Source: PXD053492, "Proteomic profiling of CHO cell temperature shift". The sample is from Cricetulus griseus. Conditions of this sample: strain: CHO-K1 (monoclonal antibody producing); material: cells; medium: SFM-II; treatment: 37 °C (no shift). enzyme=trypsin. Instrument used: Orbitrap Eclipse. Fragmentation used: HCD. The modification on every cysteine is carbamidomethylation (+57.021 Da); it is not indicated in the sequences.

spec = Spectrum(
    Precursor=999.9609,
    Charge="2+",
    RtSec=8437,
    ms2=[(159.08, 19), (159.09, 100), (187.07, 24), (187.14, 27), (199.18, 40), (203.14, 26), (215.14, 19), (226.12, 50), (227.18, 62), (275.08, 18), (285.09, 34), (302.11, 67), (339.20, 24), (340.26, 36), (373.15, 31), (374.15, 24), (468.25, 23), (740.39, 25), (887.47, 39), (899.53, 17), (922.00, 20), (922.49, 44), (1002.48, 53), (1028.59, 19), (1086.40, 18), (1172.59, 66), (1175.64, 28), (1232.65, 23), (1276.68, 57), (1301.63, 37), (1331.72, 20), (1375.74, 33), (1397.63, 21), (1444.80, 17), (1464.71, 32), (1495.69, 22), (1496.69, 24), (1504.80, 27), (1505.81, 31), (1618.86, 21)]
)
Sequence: LLLAGYDDFNCNVWDAL (prob. 0.65); or none of these (prob. 0.35)
Measured neutral mass: 1997.907 Da
Labelled peaks:
159.09  Imm-W
199.18  a2
203.14  y2
227.18  b2
340.26  b3
373.15  int(WDA)
374.15  int(CNV)
1495.69  b13
1496.69  b13 13C